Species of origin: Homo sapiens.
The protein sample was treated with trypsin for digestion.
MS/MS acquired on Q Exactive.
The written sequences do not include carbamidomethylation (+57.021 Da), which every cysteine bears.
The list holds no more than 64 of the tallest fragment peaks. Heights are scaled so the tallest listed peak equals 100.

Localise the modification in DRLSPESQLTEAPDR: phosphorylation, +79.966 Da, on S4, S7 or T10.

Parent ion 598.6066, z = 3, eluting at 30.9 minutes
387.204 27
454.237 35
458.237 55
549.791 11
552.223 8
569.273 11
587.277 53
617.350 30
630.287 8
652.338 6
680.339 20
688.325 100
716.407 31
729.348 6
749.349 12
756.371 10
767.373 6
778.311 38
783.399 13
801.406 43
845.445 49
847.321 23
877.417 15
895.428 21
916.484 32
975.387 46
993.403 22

The modification must be on S4, not on S7, to fit b(4) at 552.223 and b(6) at 778.311. y(6) at 688.325, b(6) at 778.311 and y(7) at 801.406 will fit S4 but will not fit T10. DRLS(ph)PESQLTEAPDR, modified at S4.

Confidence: secure
Ion assignments:
ion	m/z
y(3)	387.204
y(4)	458.237
y(5)	587.277
y(6)	688.325
y(7)	801.406
b(4)	552.223
b(6)	778.311
b(8)	993.403
y(5)-H2O	569.273
y(7)-H2O	783.399
b(4)-H3PO4	454.237
b(6)-H3PO4	680.339
b(7)-H3PO4	767.373
b(7)-H2O	847.321
b(8)-H3PO4	895.428
b(8)-H2O	975.387